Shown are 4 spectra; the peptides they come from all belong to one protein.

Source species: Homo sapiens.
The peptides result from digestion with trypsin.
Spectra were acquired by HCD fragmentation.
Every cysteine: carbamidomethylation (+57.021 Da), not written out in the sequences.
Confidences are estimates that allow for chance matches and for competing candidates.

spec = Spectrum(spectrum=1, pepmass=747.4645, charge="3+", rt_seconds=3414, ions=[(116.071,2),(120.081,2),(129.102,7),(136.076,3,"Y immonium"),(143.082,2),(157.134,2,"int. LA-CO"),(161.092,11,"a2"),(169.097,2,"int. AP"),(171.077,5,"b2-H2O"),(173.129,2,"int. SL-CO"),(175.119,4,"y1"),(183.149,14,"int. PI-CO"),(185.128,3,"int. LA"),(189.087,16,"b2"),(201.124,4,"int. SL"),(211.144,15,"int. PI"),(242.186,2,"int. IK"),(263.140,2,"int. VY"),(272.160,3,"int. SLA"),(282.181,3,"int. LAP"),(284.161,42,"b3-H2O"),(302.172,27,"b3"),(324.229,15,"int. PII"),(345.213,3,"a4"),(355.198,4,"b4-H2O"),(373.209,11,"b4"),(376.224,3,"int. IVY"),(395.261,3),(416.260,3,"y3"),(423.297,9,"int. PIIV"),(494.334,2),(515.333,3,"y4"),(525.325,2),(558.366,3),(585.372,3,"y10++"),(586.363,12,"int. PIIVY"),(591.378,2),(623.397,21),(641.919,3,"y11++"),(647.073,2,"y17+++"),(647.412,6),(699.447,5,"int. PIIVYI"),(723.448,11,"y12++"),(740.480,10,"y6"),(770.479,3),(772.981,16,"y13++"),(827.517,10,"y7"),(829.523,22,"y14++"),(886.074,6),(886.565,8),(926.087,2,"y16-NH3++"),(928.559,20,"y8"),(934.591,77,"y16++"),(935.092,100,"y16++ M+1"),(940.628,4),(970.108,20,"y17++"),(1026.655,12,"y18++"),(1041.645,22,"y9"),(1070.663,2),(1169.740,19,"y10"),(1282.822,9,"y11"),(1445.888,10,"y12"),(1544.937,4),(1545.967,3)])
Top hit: TSLAPIIVYIKITSPKVLQR
Estimated probability: 0.99

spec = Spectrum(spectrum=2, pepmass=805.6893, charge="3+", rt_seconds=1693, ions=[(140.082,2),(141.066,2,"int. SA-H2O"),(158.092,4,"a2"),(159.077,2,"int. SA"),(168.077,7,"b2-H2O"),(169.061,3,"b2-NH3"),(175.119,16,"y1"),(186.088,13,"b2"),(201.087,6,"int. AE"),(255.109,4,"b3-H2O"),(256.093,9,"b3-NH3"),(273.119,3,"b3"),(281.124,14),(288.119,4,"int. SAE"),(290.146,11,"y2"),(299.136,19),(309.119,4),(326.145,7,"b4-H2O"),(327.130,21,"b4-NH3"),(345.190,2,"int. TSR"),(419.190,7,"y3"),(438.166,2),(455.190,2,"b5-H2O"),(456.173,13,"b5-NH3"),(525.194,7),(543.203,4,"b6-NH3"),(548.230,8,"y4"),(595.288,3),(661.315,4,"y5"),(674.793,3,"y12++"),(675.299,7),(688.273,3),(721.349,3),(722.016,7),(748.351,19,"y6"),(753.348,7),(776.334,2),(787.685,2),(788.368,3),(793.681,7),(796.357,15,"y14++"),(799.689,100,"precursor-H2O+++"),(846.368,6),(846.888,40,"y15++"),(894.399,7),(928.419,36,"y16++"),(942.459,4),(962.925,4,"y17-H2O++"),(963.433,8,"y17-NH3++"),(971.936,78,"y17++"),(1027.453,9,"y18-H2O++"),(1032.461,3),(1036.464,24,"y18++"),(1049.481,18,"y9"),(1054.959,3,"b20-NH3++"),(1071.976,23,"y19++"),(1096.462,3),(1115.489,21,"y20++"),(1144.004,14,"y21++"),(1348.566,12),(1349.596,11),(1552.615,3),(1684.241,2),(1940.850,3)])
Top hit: QGSAESYTSRPSDSDVSLEEDR
Estimated probability: 0.99

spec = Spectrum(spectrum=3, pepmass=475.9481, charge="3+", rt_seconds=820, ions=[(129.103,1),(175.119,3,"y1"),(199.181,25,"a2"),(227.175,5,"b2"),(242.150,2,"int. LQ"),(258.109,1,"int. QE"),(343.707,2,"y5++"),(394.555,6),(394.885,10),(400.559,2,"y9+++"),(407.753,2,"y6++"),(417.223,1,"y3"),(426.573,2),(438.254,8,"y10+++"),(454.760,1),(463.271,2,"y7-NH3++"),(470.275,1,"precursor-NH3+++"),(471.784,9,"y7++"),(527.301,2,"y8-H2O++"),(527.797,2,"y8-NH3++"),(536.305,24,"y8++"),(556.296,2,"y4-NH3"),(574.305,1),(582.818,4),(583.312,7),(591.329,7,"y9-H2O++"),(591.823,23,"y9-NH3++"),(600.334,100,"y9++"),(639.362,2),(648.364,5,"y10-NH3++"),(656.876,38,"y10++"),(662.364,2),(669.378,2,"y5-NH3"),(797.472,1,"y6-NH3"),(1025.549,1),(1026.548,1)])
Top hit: LLQEQKLRQNR
Estimated probability: 0.99

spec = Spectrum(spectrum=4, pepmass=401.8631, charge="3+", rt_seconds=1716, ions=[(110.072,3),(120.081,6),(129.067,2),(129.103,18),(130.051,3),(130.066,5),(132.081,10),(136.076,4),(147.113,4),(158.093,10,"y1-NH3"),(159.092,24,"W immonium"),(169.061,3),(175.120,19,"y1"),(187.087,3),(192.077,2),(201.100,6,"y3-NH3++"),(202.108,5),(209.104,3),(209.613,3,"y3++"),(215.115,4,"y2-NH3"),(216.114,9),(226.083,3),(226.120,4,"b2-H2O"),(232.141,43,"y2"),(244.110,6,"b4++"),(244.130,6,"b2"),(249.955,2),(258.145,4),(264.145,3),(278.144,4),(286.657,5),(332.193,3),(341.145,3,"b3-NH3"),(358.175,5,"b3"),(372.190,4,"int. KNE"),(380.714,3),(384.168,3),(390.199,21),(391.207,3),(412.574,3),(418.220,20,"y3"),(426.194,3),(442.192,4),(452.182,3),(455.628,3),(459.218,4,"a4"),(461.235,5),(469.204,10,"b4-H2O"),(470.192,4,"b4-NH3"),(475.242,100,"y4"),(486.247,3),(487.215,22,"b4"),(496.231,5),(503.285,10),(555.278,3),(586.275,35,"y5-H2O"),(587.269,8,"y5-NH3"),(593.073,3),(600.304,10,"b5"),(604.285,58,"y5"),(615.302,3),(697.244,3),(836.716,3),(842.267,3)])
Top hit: N[+0.9840]KNELEGWGR
Estimated probability: 0.85
Not ruled out: NKN[+0.9840]ELEGWGR 0.15

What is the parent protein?
Voltage-dependent L-type calcium channel subunit beta-1 (CACNB1, Q02641).

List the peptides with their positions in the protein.
QGSAESYTSRPSDSDVSLEEDR (57-78), LLQEQKLRQNR (170-180), TSLAPIIVYIKITSPKVLQR (335-354), NKNELEGWGR (584-593).

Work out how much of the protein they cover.
63 of 598 residues, which is 11%.